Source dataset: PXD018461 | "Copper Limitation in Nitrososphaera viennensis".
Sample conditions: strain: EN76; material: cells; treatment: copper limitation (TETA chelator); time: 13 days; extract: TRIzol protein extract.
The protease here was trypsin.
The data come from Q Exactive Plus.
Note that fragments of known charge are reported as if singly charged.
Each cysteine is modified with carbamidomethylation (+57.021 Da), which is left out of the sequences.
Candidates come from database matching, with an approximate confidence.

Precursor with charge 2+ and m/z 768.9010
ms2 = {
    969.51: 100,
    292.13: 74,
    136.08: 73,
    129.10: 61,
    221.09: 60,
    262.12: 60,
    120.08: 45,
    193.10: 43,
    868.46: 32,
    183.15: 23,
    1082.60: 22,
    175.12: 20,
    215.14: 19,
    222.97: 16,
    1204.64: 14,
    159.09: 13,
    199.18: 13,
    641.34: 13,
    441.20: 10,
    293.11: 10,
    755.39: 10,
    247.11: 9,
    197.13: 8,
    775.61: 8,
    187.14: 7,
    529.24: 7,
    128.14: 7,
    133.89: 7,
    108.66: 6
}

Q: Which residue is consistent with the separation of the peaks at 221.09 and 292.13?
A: The spacing of 71.04 matches alanine (A), whose residue mass is 71.04.

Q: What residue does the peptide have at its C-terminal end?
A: Arginine (R)

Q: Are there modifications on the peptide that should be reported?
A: None to report.

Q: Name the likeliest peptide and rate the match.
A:
- GYAYLTLNGVYFR (0.90)

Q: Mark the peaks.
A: 175.12 y1 +R | 641.34 y5 | 755.39 y6 +N | 868.46 y7 +L | 969.51 y8 +T | 1082.60 y9 +L | 221.09 b2 +GY | 292.13 b3 +A | 193.10 a2 | 187.14 LT-CO internal | 197.13 LT-H2O internal | 215.14 LT internal | 120.08 immonium F | 136.08 immonium Y

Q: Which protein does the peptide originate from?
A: Cysteine--tRNA ligase (cysS-2, A0A060HM12), residues 108 to 120.

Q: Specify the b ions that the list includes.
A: b2 and b3.